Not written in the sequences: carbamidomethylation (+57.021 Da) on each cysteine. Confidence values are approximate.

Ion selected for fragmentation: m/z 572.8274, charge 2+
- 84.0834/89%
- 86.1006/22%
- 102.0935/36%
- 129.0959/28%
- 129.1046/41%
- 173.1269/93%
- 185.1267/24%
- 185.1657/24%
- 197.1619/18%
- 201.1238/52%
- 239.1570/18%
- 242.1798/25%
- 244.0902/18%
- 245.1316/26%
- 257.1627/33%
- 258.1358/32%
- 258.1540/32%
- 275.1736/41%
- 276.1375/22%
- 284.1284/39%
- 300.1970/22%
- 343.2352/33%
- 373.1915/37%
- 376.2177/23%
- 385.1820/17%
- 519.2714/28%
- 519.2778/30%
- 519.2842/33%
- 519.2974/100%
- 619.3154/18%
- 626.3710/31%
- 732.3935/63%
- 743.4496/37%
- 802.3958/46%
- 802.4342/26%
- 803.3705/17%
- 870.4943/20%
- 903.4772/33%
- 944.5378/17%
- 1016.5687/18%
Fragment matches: 275.1736 (y(2)) | 519.2974 (y(4)) | 802.3958 (y(7)) | 903.4772 (y(8)) | 1016.5687 (y(9)) | 242.1798 (b(2)) | 343.2352 (b(3)) | 626.3710 (b(6)) | 870.4943 (b(8)) | 129.1046 (y(1)-H2O) | 257.1627 (y(2)-H2O) | 258.1358 (y(2)-NH3) | 284.1284 (int PAD) | 373.1915 (int PFQ) | 84.0834 (imm. K-NH3)
Match: KLTPADPFQK
Estimated confidence: 99%
PTMs: none
Calculated mass: 1143.6288 Da
Bonds covered: 5 of 9
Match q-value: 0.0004

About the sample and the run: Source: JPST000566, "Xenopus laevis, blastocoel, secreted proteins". The sample comes from Xenopus laevis. The proteins underwent trypsin digestion.